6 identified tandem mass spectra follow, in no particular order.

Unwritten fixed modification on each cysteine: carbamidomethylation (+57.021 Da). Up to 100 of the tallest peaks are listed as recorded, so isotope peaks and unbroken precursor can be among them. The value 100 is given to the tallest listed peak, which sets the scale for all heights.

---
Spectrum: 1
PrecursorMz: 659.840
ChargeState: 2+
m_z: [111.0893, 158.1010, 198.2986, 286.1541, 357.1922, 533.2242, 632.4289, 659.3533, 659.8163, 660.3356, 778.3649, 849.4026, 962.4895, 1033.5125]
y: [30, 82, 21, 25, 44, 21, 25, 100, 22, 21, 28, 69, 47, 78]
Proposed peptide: VWAIACFAPQR (prob. 0.90)
Explained intensity: 48%
Explained peaks: 286.15 b2, 357.19 b3, 778.36 y6, 849.40 y7, 962.49 y8, 1033.51 y9

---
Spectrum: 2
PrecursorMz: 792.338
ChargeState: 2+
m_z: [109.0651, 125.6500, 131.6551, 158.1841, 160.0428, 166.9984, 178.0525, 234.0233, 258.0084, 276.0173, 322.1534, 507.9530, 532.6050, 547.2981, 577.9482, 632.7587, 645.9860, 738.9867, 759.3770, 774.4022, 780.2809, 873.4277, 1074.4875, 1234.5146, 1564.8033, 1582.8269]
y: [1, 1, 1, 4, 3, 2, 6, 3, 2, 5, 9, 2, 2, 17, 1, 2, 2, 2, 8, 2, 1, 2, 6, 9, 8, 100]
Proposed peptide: WYCSNNPDPQFR (prob. 0.90)
Explained intensity: 25%
Explained peaks: 322.15 a2, 547.30 y4, 759.38 y6, 873.43 y7, 1074.49 y9, 1234.51 y10

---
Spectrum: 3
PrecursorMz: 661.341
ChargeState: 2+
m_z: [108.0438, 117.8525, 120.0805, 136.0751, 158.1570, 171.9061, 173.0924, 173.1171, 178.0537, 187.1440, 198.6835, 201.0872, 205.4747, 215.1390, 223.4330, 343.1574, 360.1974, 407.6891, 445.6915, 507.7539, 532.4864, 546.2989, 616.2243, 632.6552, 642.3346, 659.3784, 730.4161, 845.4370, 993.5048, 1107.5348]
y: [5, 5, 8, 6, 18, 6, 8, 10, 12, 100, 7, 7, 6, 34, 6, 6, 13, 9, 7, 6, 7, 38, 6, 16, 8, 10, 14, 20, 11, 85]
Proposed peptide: TLDFDALSVGQR (prob. 0.99)
Explained intensity: 65%
Explained peaks: 120.08 F immonium, 187.14 a2, 215.14 b2, 360.20 y3, 546.30 y5, 659.38 y6, 730.42 y7, 845.44 y8, 1107.53 y10

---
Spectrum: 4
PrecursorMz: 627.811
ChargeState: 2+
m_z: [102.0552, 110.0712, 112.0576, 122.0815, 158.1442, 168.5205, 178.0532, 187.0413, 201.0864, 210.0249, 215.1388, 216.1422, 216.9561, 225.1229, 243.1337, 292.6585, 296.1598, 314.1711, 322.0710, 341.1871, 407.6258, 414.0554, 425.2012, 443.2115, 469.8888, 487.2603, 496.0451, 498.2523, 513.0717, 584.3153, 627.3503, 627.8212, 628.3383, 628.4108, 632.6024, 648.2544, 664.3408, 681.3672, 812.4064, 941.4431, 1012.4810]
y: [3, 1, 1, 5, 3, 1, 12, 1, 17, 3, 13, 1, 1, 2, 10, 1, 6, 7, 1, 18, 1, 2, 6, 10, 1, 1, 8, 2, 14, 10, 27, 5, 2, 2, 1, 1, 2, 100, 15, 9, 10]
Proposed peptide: ELAEMPPPQSR (prob. 0.99)
Explained intensity: 72%
Explained peaks: 102.06 a1, 201.09 internal-AE, 215.14 a2, 216.14 a2 isotope, 225.12 b2-H2O, 243.13 b2, 292.66 y5²⁺, 296.16 b3-H2O, 314.17 b3, 341.19 y6²⁺, 425.20 b4-H2O, 443.21 b4, 487.26 y4, 584.32 y5, 664.34 y6-NH3, 681.37 y6, 812.41 y7, 941.44 y8, 1012.48 y9

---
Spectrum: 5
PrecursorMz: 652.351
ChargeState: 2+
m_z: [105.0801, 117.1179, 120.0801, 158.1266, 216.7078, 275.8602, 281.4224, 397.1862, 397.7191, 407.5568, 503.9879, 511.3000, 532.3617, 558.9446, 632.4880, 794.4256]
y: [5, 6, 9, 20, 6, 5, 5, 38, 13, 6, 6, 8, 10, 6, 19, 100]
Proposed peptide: (pyro)-QWVIPWHLNK (prob. 0.90)
Explained intensity: 61%
Explained peaks: 397.19 b3, 397.72 y6²⁺, 511.30 y4, 794.43 y6

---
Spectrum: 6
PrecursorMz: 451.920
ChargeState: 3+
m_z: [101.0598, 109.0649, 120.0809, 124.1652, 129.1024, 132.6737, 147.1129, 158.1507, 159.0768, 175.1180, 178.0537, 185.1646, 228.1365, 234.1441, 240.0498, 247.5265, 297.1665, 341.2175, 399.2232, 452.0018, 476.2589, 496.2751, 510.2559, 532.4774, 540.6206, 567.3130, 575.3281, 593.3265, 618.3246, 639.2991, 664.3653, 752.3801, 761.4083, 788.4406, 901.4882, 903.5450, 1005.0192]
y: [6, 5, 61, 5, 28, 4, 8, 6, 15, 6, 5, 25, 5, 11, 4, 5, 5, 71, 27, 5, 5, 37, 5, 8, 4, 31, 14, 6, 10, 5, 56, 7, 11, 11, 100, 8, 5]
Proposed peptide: LVEGPPPPPEPPK (prob. 0.99)
Explained intensity: 46%
Explained peaks: 129.10 y1-H2O, 147.11 y1, 185.16 a2, 341.22 y3, 399.22 b4, 496.28 b5, 567.31 y5, 593.33 b6, 664.37 y6

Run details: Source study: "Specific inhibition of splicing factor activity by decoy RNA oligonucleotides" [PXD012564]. The biological source of the sample is Homo sapiens. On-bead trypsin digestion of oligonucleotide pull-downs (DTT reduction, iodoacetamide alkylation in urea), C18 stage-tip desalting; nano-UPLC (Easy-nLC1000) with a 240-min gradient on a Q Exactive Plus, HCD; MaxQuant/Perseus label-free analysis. For digestion, trypsin was used. These are deconvoluted peaks, so an ion of higher charge, the precursor included, can appear at its 1+ m/z.